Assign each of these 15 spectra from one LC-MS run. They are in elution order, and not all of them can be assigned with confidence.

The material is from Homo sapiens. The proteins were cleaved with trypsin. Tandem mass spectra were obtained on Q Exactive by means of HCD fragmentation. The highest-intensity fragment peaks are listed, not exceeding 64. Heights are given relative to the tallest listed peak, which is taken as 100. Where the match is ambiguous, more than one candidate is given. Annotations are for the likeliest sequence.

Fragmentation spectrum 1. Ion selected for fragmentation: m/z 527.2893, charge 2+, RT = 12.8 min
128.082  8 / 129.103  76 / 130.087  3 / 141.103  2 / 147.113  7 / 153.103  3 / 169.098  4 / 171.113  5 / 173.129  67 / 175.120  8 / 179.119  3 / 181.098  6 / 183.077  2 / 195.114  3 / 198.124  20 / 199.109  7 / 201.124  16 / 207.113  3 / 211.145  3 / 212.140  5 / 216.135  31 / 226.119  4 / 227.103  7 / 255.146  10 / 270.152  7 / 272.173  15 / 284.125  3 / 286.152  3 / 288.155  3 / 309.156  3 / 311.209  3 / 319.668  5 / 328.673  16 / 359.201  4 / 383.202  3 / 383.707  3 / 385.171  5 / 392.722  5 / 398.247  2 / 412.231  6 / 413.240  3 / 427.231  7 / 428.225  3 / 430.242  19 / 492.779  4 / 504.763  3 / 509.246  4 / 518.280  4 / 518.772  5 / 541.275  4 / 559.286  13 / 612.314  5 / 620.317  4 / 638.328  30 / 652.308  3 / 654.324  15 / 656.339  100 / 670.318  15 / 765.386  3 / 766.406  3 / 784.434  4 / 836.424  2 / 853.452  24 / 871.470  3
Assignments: 656.339 is y6; 173.129 is a2; 638.328 is y6-H2O; 853.452 is y8; 198.124 is int. S[Dehydrated]K; 430.242 is y4; 328.673 is y6++; 201.124 is b2; 272.173 is y2; 559.286 is y5; 255.146 is y2-NH3; 175.120 is y1; 427.231 is y8++; 199.109 is int. TP; 227.103 is int. PE; 412.231 is y4-H2O; 181.098 is int. TP-H2O; 385.171 is int. PEGT; 171.113 is int. TP-CO; 518.772 is precursor-NH3++; 319.668 is y6-H2O++; 392.722 is y7++; 541.275 is y5-H2O; 518.280 is precursor-H2O++; 784.434 is y7; 284.125 is int. PEG; 765.386 is b8-NH3; 311.209 is int. IS[Dehydrated]K; 836.424 is y8-NH3
Possible sequences:
#1 SIS[Dehydrated]KPEGTPR [0.90]
Cleavages seen: 7 of 9
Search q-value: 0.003
Order not fixed by the main ion series: S1-I2, G7-T8

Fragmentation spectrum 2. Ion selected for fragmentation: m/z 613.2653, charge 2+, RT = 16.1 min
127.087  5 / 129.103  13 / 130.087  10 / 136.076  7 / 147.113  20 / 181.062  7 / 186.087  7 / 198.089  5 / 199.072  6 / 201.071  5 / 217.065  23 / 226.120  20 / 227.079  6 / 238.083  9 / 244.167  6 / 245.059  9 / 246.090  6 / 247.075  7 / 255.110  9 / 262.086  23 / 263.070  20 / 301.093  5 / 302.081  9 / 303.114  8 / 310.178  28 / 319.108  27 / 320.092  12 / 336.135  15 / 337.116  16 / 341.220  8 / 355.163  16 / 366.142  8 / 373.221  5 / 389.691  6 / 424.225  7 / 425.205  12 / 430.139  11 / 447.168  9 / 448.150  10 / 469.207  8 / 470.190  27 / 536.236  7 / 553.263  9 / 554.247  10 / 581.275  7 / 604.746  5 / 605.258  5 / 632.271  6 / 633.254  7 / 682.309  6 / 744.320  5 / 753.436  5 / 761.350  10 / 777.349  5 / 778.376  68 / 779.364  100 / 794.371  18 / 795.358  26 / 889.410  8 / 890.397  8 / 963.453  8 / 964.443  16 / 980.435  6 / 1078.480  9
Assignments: 779.364 is y6; 310.178 is y2; 319.108 is b3; 470.190 is int. PQEN[Deamidated]; 262.086 is b2; 226.120 is int. QP; 147.113 is y1; 964.443 is y8; 355.163 is int. PQE; 129.103 is y1-H2O; 425.205 is y3; 430.139 is b4-NH3; 761.350 is y6-H2O; 554.247 is y4; 130.087 is y1-NH3; 1078.480 is y9; 255.110 is b3-CH4SO; 245.059 is b2-NH3; 447.168 is b4; 302.081 is b3-NH3; 890.397 is y7-NH3; 889.410 is y7-H2O; 136.076 is imm Y; 633.254 is int. PQEN[Deamidated]Y; 186.087 is int. GQ; 536.236 is y4-H2O; 682.309 is y5; 198.089 is b2-CH4SO; 604.746 is precursor-NH3++
Possible sequences:
#1 M[Oxidation]NGQPQEN[Deamidated]YK [0.80]
#2 M[Oxidation]NGQPQ[Deamidated]ENYK [0.10]
#3 M[Oxidation]N[Deamidated]GQPQENYK [0.05]
The site of the modification is ambiguous.

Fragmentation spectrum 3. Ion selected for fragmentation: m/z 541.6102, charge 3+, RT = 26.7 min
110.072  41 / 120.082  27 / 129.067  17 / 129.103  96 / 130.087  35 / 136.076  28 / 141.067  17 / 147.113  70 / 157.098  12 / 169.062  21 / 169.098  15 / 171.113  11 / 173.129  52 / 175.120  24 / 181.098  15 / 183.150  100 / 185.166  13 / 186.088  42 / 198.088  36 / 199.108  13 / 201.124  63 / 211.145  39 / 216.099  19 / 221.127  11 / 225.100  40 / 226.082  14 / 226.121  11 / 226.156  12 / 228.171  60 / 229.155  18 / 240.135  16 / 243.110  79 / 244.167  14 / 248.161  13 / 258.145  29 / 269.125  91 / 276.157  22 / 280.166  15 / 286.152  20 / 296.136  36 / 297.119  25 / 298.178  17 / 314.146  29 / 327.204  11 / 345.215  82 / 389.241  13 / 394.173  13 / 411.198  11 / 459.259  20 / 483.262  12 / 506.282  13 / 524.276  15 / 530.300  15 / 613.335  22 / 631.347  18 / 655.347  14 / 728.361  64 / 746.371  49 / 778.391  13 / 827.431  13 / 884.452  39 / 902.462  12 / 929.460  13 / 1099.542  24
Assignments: no ion series assigned
Possible sequences: unassigned

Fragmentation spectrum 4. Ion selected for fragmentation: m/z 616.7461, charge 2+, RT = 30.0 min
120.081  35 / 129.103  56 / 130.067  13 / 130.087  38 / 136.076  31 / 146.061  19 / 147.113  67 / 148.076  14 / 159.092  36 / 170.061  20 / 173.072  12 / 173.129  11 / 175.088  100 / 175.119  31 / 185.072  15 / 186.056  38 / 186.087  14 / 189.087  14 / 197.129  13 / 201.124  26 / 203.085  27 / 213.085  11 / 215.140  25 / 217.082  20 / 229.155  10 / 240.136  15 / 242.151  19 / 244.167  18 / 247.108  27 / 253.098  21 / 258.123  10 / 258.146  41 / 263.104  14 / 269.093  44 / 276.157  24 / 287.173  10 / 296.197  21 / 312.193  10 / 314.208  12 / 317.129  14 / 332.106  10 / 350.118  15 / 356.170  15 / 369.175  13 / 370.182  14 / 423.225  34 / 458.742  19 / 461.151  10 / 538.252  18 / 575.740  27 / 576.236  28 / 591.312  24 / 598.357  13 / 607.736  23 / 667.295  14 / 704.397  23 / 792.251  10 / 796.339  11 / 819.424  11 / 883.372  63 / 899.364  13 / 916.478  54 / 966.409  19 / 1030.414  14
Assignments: 147.113 is y1; 883.372 is y7; 129.103 is y1-H2O; 258.146 is y2-H2O; 130.087 is y1-NH3; 159.092 is imm W; 120.081 is imm F; 423.225 is y3; 276.157 is y2; 607.736 is precursor-H2O++; 538.252 is y4; 350.118 is b2; 667.295 is y5; 796.339 is y6; 792.251 is b6-H2O; 461.151 is int. SEED; 332.106 is b2-H2O
Possible sequences:
#1 WM[Dioxidation]SEEDFEK [0.80]
#2 W[Dioxidation]MSEEDFEK [0.10]
The site of the modification is ambiguous.

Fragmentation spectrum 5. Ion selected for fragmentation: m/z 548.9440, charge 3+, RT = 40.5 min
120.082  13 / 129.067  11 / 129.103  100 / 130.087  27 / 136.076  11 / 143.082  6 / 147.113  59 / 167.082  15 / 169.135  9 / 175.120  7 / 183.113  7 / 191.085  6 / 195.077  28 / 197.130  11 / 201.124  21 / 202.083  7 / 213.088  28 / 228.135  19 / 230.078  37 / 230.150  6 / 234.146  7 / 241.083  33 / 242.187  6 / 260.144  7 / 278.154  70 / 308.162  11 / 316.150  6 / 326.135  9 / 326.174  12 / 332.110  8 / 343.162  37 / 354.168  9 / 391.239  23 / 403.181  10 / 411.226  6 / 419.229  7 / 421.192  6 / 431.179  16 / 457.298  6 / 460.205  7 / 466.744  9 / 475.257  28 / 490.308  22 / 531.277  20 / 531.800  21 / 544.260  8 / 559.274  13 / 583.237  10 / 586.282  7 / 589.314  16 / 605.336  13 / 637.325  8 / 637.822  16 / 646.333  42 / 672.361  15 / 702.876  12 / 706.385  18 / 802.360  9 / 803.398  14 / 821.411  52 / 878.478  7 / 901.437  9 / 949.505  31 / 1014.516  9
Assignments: 129.103 is y1-H2O; 278.154 is y2; 147.113 is y1; 821.411 is y7; 646.333 is y11++; 230.078 is int. ND; 343.162 is int. IND; 241.083 is b2; 949.505 is y8; 475.257 is y8++; 213.088 is a2; 130.087 is y1-NH3; 391.239 is y3; 490.308 is y4; 531.800 is y9++; 228.135 is int. IN; 706.385 is y6; 431.179 is int. DTDV; 589.314 is y10++; 637.822 is y11-NH3++; 803.398 is y7-H2O; 605.336 is y5; 326.174 is a3; 702.876 is y12++; 583.237 is b5; 354.168 is b3; 466.744 is y8-NH3++; 637.325 is y11-H2O++; 332.110 is int. DTD; 260.144 is y2-H2O; 460.205 is int. KDTD; 202.083 is int. ND-CO; 316.150 is int. TDV; 242.187 is int. IK
Possible sequences:
#1 E[Dehydrated]EINDIKDTDVIMK [0.45]
#2 EE[Dehydrated]INDIKDTDVIMK [0.45]
The site of the modification is ambiguous.

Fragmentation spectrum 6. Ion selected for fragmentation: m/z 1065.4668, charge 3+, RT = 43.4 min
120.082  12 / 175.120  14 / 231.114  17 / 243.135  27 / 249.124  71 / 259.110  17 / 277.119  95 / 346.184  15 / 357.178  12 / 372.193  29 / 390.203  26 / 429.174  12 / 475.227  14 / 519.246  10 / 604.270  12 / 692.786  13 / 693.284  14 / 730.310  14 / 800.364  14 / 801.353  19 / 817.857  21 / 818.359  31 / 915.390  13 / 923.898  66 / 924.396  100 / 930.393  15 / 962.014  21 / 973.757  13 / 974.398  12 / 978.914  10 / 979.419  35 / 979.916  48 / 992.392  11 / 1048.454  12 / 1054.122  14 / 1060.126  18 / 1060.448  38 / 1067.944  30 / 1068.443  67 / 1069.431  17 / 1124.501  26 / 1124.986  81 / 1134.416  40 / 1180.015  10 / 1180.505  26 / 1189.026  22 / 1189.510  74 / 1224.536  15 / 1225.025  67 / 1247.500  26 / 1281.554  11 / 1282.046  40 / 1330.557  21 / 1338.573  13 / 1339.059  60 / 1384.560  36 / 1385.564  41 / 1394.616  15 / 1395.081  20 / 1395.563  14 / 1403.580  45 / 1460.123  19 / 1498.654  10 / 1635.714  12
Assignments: no ion series assigned
Possible sequences: no peptide assigned

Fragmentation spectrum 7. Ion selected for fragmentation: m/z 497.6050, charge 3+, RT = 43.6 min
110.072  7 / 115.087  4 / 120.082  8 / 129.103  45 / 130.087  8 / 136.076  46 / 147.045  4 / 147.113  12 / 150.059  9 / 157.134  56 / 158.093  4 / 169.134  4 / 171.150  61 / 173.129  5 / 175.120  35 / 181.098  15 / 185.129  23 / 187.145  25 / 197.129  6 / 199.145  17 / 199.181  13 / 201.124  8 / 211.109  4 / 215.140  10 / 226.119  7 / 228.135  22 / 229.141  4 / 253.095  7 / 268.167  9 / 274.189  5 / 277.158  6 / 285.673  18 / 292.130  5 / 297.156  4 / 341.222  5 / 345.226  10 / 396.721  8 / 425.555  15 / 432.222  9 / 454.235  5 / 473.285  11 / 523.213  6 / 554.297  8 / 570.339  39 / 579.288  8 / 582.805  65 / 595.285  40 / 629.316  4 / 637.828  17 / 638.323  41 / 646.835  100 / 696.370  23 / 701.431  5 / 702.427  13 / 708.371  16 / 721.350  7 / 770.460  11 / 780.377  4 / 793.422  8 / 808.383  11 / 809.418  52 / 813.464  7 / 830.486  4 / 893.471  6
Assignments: 646.835 is y12++; 582.805 is y11++; 171.150 is a2; 638.323 is y12-NH3++; 570.339 is y5; 175.120 is y1; 696.370 is y13++; 228.135 is int. VQ; 285.673 is y5++; 199.145 is b2; 637.828 is y12-H2O++; 770.460 is y7; 808.383 is b8; 473.285 is y4; 345.226 is y3; 201.124 is int. SL; 554.297 is y10++; 226.119 is int. PQ; 721.350 is b7; 277.158 is y5-NH3++; 173.129 is int. SL-CO; 454.235 is y8++; 274.189 is y2; 158.093 is y1-NH3; 229.141 is int. VQ 13C; 297.156 is int. PQA
Possible sequences:
#1 VVQGSLDSLPQAVR, carrying a sodium ion in place of a proton (+21.982 Da) at an undetermined site [0.90]

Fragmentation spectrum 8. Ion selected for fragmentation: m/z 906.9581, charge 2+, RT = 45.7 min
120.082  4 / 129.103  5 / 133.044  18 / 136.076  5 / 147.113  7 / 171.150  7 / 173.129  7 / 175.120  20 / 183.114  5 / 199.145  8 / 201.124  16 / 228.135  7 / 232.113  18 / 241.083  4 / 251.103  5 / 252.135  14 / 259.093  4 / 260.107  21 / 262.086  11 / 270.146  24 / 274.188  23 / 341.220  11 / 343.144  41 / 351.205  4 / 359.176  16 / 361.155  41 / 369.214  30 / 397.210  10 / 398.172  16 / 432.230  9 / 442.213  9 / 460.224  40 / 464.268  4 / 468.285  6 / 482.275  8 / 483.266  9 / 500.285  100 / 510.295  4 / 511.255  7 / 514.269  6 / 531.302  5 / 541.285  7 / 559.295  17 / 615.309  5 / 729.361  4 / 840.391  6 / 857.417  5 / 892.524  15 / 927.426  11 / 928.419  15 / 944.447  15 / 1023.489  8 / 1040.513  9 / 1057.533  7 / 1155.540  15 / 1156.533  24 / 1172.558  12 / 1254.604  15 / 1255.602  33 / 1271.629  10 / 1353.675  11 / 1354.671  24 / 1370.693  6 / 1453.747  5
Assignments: no ion series assigned
Possible sequences: unknown

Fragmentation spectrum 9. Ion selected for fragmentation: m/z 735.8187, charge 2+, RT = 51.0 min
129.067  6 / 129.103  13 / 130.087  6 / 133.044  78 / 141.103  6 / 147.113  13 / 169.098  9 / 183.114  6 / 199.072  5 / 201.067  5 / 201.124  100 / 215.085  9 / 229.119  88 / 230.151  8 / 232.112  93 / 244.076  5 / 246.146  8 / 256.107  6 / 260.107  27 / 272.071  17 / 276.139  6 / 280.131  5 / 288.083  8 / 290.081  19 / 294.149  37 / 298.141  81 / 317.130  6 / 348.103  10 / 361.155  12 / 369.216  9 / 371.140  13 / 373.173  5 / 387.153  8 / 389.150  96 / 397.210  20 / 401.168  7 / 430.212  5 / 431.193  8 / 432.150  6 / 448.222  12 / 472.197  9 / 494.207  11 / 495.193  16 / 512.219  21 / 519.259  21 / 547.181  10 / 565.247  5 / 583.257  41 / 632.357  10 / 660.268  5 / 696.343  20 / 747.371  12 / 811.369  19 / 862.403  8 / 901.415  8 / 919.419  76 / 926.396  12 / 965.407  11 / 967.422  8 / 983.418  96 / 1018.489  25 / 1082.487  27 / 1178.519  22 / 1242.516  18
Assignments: 201.124 is a2; 389.150 is b3; 983.418 is y8; 232.112 is int. C[Carbamidomethyl]V-CO; 229.119 is b2; 133.044 is imm C(cam); 919.419 is y8-CH4SO; 583.257 is y4; 294.149 is y2; 1082.487 is y9; 260.107 is int. C[Carbamidomethyl]V; 1018.489 is y9-CH4SO; 1178.519 is y10-CH4SO; 519.259 is y4-CH4SO; 512.219 is y3; 696.343 is y5; 290.081 is int. EC[Carbamidomethyl]; 811.369 is y6; 1242.516 is y10; 272.071 is int. EC[Carbamidomethyl]-H2O; 495.193 is y3-NH3; 129.103 is y1-H2O; 371.140 is b3-H2O; 147.113 is y1; 926.396 is y7; 747.371 is y6-CH4SO; 448.222 is y3-CH4SO; 361.155 is a3; 494.207 is y3-H2O; 965.407 is y8-H2O; 862.403 is y7-CH4SO; 387.153 is int. VGDD; 230.151 is y2-CH4SO; 288.083 is int. GDD; 401.168 is int. GDDI; 130.087 is y1-NH3; 276.139 is y2-H2O; 317.130 is int. C[Carbamidomethyl]VG; 565.247 is y4-H2O; 660.268 is b6
Possible sequences:
#1 VEC[Carbamidomethyl]VGDDIAW[Dioxidation]M[Oxidation]K [0.90]
Cleavages seen: 10 of 11
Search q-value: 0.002
Order not fixed by the main ion series: V1-E2

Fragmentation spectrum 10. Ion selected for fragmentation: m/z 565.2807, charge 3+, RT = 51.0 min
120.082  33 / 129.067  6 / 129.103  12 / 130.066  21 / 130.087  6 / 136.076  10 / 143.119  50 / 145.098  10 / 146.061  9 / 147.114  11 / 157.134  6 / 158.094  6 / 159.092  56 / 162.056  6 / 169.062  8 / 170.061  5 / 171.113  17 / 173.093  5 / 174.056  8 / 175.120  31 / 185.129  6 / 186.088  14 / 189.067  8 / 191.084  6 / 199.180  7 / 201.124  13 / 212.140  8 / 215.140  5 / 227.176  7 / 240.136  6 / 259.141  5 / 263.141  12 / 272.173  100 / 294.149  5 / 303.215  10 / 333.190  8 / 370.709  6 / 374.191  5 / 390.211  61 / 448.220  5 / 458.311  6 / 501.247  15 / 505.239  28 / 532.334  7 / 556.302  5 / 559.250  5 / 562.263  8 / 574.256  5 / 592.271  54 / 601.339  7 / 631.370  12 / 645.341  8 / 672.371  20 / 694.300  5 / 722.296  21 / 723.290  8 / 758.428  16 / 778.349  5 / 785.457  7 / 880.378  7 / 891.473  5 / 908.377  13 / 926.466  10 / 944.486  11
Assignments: 272.173 is y2; 159.092 is imm W; 143.119 is a1; 175.120 is y1; 672.371 is y6; 171.113 is b1; 136.076 is imm Y; 785.457 is y7; 601.339 is y5; 158.094 is y1-NH3
Possible sequences:
#1 [Acetyl]-KYDNC[Carbamidomethyl]WLALTDPR [0.85]
Cleavages seen: 6 of 12
Order not fixed by the main ion series: Y2-W6, L9-D11

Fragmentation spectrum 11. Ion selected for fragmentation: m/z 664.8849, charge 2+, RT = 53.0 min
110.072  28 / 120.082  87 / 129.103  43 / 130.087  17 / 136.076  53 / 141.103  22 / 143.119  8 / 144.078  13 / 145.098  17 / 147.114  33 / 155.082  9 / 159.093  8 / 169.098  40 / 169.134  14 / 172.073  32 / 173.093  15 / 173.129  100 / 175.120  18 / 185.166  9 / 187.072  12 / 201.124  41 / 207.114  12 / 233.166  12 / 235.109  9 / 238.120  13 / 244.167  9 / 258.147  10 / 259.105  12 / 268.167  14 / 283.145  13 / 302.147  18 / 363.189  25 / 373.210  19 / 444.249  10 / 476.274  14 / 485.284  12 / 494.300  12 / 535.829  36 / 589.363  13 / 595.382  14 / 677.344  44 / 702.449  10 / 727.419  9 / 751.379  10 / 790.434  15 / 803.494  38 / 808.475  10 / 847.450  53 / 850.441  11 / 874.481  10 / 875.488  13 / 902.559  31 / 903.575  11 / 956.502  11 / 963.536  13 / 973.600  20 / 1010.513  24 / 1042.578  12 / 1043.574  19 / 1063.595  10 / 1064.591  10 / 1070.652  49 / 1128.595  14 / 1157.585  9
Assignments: 1070.652 is y10; 129.103 is y1-H2O; 803.494 is y7; 535.829 is y10++; 147.114 is y1; 172.073 is b2; 902.559 is y8; 363.189 is y3; 973.600 is y9; 130.087 is y1-NH3; 268.167 is int. PAV; 595.382 is int. PAVTLL; 476.274 is y4; 144.078 is a2; 589.363 is y5; 259.105 is b3; 702.449 is y6; 258.147 is y2-H2O
Possible sequences:
#1 [Carbamidomethyl]-GGSPAVTLLISEK [0.35]

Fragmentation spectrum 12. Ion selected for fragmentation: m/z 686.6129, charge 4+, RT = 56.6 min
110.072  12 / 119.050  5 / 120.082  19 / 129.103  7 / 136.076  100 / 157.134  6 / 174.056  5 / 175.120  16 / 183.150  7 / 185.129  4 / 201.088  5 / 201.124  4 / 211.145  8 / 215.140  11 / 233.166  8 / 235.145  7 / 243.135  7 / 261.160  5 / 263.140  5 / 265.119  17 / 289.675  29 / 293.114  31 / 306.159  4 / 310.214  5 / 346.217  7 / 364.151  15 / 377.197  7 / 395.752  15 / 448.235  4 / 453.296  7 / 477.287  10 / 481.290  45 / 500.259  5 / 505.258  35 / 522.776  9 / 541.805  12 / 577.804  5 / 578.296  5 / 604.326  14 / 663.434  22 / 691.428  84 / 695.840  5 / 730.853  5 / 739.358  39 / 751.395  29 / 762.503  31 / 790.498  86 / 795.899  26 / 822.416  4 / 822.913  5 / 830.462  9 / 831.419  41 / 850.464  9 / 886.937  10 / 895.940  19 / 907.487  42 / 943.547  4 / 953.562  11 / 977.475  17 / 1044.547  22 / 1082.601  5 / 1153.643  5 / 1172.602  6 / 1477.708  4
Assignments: 136.076 is imm Y; 790.498 is b8; 691.428 is b7; 481.290 is b5; 907.487 is y9; 831.419 is y15++; 739.358 is y13++; 505.258 is y5; 293.114 is int. YE; 762.503 is a8; 751.395 is y7; 289.675 is b6++; 795.899 is y14++; 1044.547 is y10; 663.434 is a7; 120.082 is imm F; 895.940 is y16++; 977.475 is y17++; 265.119 is int. YE-CO; 175.120 is y1; 364.151 is int. YEA; 395.752 is b8++; 604.326 is y6; 110.072 is imm H; 541.805 is b10++; 953.562 is b9; 477.287 is b9++; 886.937 is y16-H2O++; 850.464 is y8; 522.776 is y10++; 211.145 is int. PL; 453.296 is a5; 377.197 is y3; 183.150 is int. PL-CO; 235.145 is int. VY-CO; 346.217 is b7++; 1172.602 is y11; 157.134 is int. AL-CO; 695.840 is y12++; 263.140 is int. VY; 1153.643 is b11; 822.913 is y15-NH3++; 578.296 is y11-NH3++; 1082.601 is b10; 201.088 is int. EA; 310.214 is int. VPL; 185.129 is int. AL; 448.235 is y4; 1477.708 is y13; 822.416 is y15-H2O++; 306.159 is y2; 201.124 is int. LS
Possible sequences:
#1 RPAGVPLVYEALSW[Dioxidation]QHGVFVGAAMR [0.90]
Cleavages seen: 20 of 24
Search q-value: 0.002
Order not fixed by the main ion series: R1-V5

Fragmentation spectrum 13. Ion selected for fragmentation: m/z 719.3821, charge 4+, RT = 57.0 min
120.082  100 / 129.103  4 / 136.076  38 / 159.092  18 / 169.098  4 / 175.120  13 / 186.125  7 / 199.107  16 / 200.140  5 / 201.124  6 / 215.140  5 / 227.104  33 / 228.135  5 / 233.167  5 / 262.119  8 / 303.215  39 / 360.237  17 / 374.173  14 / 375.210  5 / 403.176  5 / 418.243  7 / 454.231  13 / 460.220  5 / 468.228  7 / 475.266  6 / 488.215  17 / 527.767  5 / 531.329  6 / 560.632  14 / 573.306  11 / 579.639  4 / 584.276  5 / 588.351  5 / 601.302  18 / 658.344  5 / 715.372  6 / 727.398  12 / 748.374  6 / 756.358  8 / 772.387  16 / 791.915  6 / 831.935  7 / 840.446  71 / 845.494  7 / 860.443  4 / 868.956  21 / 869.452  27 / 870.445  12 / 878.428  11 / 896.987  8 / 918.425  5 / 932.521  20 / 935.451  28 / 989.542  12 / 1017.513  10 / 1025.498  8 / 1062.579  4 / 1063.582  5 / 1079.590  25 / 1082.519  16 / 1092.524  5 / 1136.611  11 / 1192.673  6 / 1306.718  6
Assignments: 120.082 is imm F; 840.446 is y14++; 303.215 is y2; 136.076 is imm Y; 227.104 is int. PE; 935.451 is b7; 1079.590 is y9; 932.521 is y8; 601.302 is int. PEFNL; 488.215 is int. PEFN; 772.387 is b6; 199.107 is int. PE-CO; 1082.519 is b8; 374.173 is int. PEF; 560.632 is y14+++; 175.120 is y1; 727.398 is y12++; 262.119 is int. FN; 896.987 is y15++; 831.935 is y14-NH3++; 418.243 is y3; 845.494 is y7; 468.228 is b7++; 1192.673 is y10; 748.374 is int. PEFNLF; 1306.718 is y11; 791.915 is y13++; 531.329 is y4; 200.140 is int. NL-CO; 918.425 is b7-NH3; 658.344 is b5; 228.135 is int. NL
Possible sequences:
#1 TEK[Carbamidomethyl]LENYFIPEFNLFSSNLIDKR [0.25]
#2 [Carbamidomethyl]-TEKLENYFIPEFNLFSSNLIDKR [0.05]
The site of the modification is ambiguous.

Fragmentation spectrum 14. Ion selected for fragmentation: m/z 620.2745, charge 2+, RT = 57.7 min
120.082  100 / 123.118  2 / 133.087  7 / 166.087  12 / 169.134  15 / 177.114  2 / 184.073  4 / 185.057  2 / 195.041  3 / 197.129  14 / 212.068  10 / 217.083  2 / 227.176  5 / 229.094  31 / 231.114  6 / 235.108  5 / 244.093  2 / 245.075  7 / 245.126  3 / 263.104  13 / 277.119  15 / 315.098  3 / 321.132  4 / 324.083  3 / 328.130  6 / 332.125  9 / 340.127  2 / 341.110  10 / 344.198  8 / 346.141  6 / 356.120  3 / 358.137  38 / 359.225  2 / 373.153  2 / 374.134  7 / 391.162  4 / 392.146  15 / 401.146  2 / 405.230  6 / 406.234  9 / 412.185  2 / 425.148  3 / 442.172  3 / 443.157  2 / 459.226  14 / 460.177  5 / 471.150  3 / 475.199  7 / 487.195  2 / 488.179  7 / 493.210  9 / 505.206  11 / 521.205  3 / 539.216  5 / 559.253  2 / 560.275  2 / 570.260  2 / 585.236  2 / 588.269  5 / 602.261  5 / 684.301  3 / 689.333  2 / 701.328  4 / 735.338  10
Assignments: 120.082 is imm F; 358.137 is b3; 229.094 is b2; 392.146 is y3; 277.119 is y2-H2O; 169.134 is int. PV-CO; 197.129 is int. PV; 166.087 is y1; 505.206 is b4; 341.110 is b3-NH3; 735.338 is y6; 212.068 is b2-NH3; 344.198 is int. FPV; 374.134 is y3-H2O; 488.179 is b4-NH3; 539.216 is y4; 602.261 is b5; 701.328 is b6; 391.162 is int. NEF; 521.205 is y4-H2O; 684.301 is b6-NH3; 340.127 is b3-H2O; 373.153 is int. NEF-H2O; 585.236 is b5-NH3; 487.195 is b4-H2O; 244.093 is int. NE; 570.260 is int. PVFD[Dehydrated]E
Possible sequences:
#1 NNEFPVFD[Dehydrated]EF [0.50]
#2 NNEFPVFDE[Dehydrated]F [0.40]
The site of the modification is ambiguous.

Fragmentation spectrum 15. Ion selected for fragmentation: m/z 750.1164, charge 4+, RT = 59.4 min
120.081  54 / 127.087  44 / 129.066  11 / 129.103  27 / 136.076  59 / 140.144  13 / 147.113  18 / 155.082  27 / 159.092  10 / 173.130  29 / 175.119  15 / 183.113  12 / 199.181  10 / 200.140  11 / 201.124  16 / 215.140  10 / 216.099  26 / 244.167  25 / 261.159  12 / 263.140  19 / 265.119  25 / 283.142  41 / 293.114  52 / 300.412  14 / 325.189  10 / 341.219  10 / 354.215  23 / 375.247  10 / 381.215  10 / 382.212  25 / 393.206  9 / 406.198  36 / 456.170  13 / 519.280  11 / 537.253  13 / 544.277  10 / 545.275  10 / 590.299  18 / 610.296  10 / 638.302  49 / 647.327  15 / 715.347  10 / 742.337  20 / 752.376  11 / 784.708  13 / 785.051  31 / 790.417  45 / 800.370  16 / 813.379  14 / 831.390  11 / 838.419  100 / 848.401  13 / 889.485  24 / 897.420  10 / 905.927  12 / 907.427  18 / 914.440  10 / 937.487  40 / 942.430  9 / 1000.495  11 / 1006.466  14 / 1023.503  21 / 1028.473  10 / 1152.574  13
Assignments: 838.419 is y7; 136.076 is imm Y; 638.302 is y5; 127.087 is a2; 283.142 is b3; 937.487 is y8; 129.103 is y1-H2O; 155.082 is b2; 382.212 is b4; 354.215 is a4; 147.113 is y1; 800.370 is b14-NH3++; 848.401 is b8; 1152.574 is y10; 537.253 is y4; 784.708 is y20+++; 545.275 is b5; 325.189 is int. PQV
Possible sequences:
#1 GPQVYTMAPPK[Carbamidomethyl]EEMTQSQVSITC[Carbamidomethyl]MVK [0.25]
#2 GPQVYTMAPPKEEM[Carbamidomethyl]TQSQVSITC[Carbamidomethyl]MVK [0.05]
The site of the modification is ambiguous.